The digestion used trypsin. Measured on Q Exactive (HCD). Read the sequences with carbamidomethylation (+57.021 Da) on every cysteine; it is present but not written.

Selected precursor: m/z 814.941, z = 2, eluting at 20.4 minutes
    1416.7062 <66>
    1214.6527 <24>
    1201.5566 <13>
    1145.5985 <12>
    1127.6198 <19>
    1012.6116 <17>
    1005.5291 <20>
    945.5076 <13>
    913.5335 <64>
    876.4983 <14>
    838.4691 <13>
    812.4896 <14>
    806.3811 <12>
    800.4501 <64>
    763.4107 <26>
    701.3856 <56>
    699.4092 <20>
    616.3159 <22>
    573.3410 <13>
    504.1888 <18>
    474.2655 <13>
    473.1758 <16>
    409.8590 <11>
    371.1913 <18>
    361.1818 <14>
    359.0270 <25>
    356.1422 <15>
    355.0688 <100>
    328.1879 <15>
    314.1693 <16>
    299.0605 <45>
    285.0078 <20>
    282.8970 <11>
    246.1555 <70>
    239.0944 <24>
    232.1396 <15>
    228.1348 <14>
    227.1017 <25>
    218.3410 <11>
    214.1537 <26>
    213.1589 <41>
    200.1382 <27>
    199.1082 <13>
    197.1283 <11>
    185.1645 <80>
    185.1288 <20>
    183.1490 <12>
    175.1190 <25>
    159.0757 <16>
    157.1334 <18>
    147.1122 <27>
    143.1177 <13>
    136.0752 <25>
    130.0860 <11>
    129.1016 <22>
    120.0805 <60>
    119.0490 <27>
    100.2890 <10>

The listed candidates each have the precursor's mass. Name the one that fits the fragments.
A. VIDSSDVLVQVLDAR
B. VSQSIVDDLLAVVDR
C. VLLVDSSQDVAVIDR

Choose A, VIDSSDVLVQVLDAR. Matching b and y ions: 14 for A, 1 for B and 4 for C.

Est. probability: 0.90
Fragment annotation:
175.1190 → y1+
246.1555 → y2+
361.1818 → y3+
474.2655 → y4+
573.3410 → y5+
701.3856 → y6+
800.4501 → y7+
913.5335 → y8+
1012.6116 → y9+
1127.6198 → y10+
1214.6527 → y11+
1416.7062 → y13+
213.1589 → b2+
328.1879 → b3+
185.1645 → a2+